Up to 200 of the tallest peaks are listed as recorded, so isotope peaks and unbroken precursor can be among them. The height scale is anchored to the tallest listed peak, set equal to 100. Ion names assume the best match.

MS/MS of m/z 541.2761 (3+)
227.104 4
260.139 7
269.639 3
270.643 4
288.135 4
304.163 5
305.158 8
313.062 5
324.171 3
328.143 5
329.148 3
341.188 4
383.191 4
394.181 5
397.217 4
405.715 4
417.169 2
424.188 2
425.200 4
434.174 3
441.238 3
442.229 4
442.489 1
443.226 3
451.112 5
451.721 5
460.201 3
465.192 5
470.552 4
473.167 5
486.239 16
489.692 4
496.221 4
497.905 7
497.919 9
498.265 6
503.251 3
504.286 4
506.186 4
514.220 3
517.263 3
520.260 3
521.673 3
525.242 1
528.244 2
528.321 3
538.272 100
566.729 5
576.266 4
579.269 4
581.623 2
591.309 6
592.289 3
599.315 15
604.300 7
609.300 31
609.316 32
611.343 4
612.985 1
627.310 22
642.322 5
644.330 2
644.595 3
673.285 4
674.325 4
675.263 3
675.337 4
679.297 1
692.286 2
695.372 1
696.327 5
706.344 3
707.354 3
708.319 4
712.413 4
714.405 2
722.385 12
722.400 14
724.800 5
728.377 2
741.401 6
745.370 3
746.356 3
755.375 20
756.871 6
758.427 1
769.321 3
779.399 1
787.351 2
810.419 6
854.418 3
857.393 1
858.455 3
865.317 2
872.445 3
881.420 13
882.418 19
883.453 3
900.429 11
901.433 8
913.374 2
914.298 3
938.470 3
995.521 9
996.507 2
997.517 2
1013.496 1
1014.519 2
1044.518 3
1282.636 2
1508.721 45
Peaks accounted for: 304.163 y2 +ER | 538.272 y4 +PH | 269.639 y4++ | 609.316 y5 +A | 305.158 y5++ | 722.400 y6 +L | 882.418 y7 +C(cam) | 995.521 y8 +L | 498.265 y8++ | 591.309 y9++ +W | 1282.636 y10 +T | 706.344 y11++ +E | 1508.721 y12 +P | 441.238 b4 | 627.310 b5 +W | 900.429 b7 +LC(cam) | 1013.496 b8 +L | 424.188 y3-NH3 | 520.260 y4-H2O | 592.289 y5-NH3 | 746.356 y12-NH3++ | 609.300 b5-H2O | 722.385 b6-H2O | 599.315 a5 | 227.104 int. PE | 260.139 int. TW-CO | 288.135 int. TW | 460.201 int. WLC(cam) | 787.351 int. PETWLC(cam) | 901.433 b7 iso1
Sequences that fit:
1. LPETWLC(cam)LAPHER (confidence 0.99)
Formula: C73H112N20O20S | Monoisotopic mass: 1620.8082 Da | Error: -1.1 ppm | Explained intensity: 54% | Bond coverage: 10 of 12 | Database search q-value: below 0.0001 | Source protein: protein O-GlcNAc transferase (CCNA_00118, A0A0H3C4I9)

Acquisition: The biological material was derived from Caulobacter vibrioides NA1000. Digestion was done with trypsin. Tandem mass spectra were obtained on timsTOF Pro.